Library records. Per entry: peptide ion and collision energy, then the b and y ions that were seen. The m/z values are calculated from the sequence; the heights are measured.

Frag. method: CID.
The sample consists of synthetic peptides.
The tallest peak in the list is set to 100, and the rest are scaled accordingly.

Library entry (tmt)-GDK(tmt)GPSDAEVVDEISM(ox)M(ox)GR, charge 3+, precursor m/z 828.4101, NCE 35
380.242 [1] [b3²⁺]
402.219 [9] [b2]
457.279 [2] [b5²⁺]
500.795 [3] [b6²⁺]
526.211 [1] [y4]
558.308 [60] [b7²⁺]
593.827 [4] [b8²⁺]
613.243 [4] [y5]
649.292 [2] [y11²⁺]
658.348 [23] [b9²⁺]
707.883 [24] [b10²⁺]
726.327 [6] [y6]
757.417 [15] [b11²⁺]
759.477 [2] [b3]
785.840 [100] [y14²⁺]
814.930 [23] [b12²⁺]
816.498 [6] [b4]
855.370 [9] [y7]
862.877 [2] [y16²⁺]
879.452 [10] [b13²⁺]
935.994 [6] [b14²⁺]
970.397 [14] [y8]
979.510 [2] [b15²⁺]
1000.583 [2] [b6]
1041.506 [12] [y17²⁺]
1053.027 [3] [b16²⁺]
1069.465 [4] [y9]
1099.019 [2] [y18²⁺]
1126.545 [3] [b17²⁺]
1155.056 [5] [b18²⁺]
1168.534 [4] [y10]
1297.576 [1] [y11]
1368.613 [12] [y12]

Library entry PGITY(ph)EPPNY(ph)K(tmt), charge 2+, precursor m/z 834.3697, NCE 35
376.276 [5] [y1]
464.231 [5] [y5²⁺]
612.243 [4] [b5]
619.305 [2] [y2]
700.791 [4] [y8²⁺]
733.348 [3] [y3]
741.286 [61] [b6]
757.333 [1] [y9²⁺]
785.843 [13] [y10²⁺]
927.454 [100] [y5]
1049.434 [1] [b9]
1292.464 [2] [b10]
1299.526 [2] [y7]
1400.574 [1] [y8]

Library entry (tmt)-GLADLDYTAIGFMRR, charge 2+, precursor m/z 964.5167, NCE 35
287.192 [2] [b1]
400.276 [5] [b2]
471.313 [5] [b3]
557.795 [6] [y9²⁺]
586.340 [60] [b4]
666.350 [2] [y5]
671.850 [13] [y11²⁺]
699.424 [5] [b5]
729.364 [2] [y12²⁺]
764.882 [2] [y13²⁺]
814.451 [100] [b6]
850.472 [3] [y7]
877.461 [30] [b14²⁺]
951.519 [1] [y8]
977.514 [4] [b7]
1078.562 [4] [b8]
1114.583 [64] [y9]
1149.599 [4] [b9]
1229.609 [3] [y10]
1262.683 [7] [b10]
1319.704 [3] [b11]
1342.694 [26] [y11]
1466.773 [2] [b12]
1597.813 [1] [b13]
1753.914 [19] [b14]

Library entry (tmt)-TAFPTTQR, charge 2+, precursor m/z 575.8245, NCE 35
175.119 [16] [y1]
301.666 [1] [y5²⁺]
303.178 [13] [y2]
331.218 [22] [b1]
375.201 [1] [y6²⁺]
402.255 [36] [b2]
404.225 [3] [y3]
505.273 [5] [y4]
549.323 [100] [b3]
602.326 [46] [y5]
646.376 [5] [b4]
747.424 [30] [b5]
749.394 [31] [y6]
820.431 [48] [y7]
848.472 [21] [b6]
976.530 [31] [b7]

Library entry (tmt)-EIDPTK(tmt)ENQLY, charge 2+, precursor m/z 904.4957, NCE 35
359.213 [12] [b1]
472.297 [7] [b2]
571.845 [4] [b6²⁺]
587.324 [100] [b3]
636.366 [9] [b7²⁺]
693.387 [11] [b8²⁺]
757.417 [54] [b9²⁺]
785.424 [3] [b5]
813.959 [77] [b10²⁺]
1023.567 [3] [y6]
1124.615 [1] [y7]
1142.682 [2] [b6]
1221.668 [96] [y8]
1271.725 [2] [b7]
1336.695 [9] [y9]
1385.768 [1] [b8]
1449.779 [5] [y10]